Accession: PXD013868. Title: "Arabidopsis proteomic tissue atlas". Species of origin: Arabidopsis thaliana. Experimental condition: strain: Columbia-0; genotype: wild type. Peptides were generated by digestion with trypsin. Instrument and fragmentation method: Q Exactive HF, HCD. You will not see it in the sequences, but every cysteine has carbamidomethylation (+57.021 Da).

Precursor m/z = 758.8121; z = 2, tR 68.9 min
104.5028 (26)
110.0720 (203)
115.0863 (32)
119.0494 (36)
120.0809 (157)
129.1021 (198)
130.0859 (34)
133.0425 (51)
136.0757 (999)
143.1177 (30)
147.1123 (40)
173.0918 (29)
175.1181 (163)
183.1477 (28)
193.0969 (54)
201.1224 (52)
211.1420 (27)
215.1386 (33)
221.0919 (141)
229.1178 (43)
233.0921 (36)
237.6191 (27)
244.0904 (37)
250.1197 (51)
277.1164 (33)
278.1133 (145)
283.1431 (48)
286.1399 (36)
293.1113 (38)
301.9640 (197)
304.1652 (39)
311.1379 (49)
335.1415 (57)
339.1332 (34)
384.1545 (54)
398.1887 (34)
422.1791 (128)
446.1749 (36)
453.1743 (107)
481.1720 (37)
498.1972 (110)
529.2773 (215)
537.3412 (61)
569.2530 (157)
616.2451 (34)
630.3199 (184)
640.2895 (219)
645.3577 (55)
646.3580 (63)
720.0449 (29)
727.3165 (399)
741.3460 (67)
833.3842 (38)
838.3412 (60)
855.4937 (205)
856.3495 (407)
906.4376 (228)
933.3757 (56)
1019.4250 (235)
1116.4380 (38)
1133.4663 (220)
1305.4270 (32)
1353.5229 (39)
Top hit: YGYNYESAFCSR (0.99)
Modifications: only the fixed ones | Mass error: +0.5 ppm | Matched intensity: 57% | Bond coverage: 9 of 11 | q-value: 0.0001 | Taxon: Arabidopsis thaliana | Neutral mass: 1515.610 Da | Stretches of unproven order: Y1-G2, C10-S11
Peak identities:
104.5028 (26) "?"
110.0720 (203) "?"
115.0863 (32) "?"
119.0494 (36) "?"
120.0809 (157) "F immonium"
129.1021 (198) "?"
130.0859 (34) "?"
133.0425 (51) "C(cam) immonium"
136.0757 (999) "Y immonium"
143.1177 (30) "?"
147.1123 (40) "?"
173.0918 (29) "?"
175.1181 (163) "y(1)"
183.1477 (28) "?"
193.0969 (54) "a(2)"
201.1224 (52) "?"
211.1420 (27) "?"
215.1386 (33) "?"
221.0919 (141) "b(2)"
229.1178 (43) "?"
233.0921 (36) "?"
237.6191 (27) "?"
244.0904 (37) "?"
250.1197 (51) "internal YN-CO"
277.1164 (33) "?"
278.1133 (145) "internal YN"
283.1431 (48) "?"
286.1399 (36) "?"
293.1113 (38) "internal YE"
301.9640 (197) "?"
304.1652 (39) "?"
311.1379 (49) "?"
335.1415 (57) "?"
339.1332 (34) "?"
384.1545 (54) "b(3)"
398.1887 (34) "?"
422.1791 (128) "y(3)"
446.1749 (36) "?"
453.1743 (107) "?"
481.1720 (37) "b(4)-NH3"
498.1972 (110) "b(4)"
529.2773 (215) "?"
537.3412 (61) "?"
569.2530 (157) "y(4)"
616.2451 (34) "?"
630.3199 (184) "?"
640.2895 (219) "y(5)"
645.3577 (55) "?"
646.3580 (63) "?"
720.0449 (29) "?"
727.3165 (399) "y(6)"
741.3460 (67) "?"
833.3842 (38) "?"
838.3412 (60) "y(7)-H2O"
855.4937 (205) "?"
856.3495 (407) "y(7)"
906.4376 (228) "?"
933.3757 (56) "?"
1019.4250 (235) "y(8)"
1116.4380 (38) "y(9)-NH3"
1133.4663 (220) "y(9)"
1305.4270 (32) "?"
1353.5229 (39) "?"